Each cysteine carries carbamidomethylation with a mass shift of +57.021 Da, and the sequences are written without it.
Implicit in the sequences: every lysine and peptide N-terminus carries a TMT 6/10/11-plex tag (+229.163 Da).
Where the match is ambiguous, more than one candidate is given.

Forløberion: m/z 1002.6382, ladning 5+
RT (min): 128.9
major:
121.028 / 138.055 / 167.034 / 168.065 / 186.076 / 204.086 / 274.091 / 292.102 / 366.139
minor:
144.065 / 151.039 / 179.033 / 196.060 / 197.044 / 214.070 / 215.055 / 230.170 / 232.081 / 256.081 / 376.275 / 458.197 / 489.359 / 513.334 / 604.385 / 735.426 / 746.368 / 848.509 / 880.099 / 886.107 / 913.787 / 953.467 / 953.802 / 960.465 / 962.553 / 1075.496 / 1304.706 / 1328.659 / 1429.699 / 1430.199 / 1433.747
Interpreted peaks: no assignments
First choice: no reliable match

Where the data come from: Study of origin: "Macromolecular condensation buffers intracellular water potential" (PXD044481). Sample: Mus musculus. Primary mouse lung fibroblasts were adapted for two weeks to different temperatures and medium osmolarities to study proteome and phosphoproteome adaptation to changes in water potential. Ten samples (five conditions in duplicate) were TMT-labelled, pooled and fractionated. The enzyme used for digestion was trypsin. MS instrument: Q Exactive | fragmentation: HCD.